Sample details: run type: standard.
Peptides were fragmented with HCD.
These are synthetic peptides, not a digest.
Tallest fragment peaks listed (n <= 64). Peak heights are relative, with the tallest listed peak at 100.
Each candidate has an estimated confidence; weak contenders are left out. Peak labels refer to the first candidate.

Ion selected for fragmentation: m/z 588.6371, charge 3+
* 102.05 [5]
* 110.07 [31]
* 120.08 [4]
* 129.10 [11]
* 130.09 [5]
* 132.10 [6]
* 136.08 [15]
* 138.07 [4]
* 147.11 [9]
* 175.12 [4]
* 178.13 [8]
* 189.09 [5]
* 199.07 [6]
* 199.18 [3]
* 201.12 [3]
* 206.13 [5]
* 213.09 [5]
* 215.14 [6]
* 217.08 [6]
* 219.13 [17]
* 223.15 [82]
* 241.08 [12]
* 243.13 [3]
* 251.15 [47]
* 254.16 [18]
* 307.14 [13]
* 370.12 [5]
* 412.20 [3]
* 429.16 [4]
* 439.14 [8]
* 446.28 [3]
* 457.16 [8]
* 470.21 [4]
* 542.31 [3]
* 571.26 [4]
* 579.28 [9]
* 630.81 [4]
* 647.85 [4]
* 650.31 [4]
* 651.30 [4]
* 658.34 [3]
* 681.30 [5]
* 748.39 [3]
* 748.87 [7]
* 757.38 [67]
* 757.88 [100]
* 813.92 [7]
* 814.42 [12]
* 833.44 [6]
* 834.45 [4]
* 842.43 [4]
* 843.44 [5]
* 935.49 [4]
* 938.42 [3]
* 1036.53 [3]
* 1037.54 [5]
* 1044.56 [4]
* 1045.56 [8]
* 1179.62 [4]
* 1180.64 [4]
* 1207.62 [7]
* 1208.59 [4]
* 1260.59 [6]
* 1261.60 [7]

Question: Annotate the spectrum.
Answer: 110.07 [imm H], 129.10 [y1-H2O], 130.09 [y1-NH3], 136.08 [imm Y], 147.11 [y1], 223.15 [a2], 251.15 [b2], 254.16 [PR internal], 307.14 [y2], 470.21 [y3], 542.31 [b10++], 630.81 [y11++], 647.85 [b12++], 681.30 [y5], 748.39 [y13-H2O++], 748.87 [y13-NH3++], 757.38 [y13++], 757.88 [y13++ isotope], 813.92 [y14++], 814.42 [y14++ isotope], 938.42 [y8], 1180.64 [b11], 1260.59 [y11], 1261.60 [y11 isotope]

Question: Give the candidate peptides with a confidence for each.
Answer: HIPRPPQLGSPNYC(cam)K
Match probability: 0.99

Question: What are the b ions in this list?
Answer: b2, b10, b11 and b12.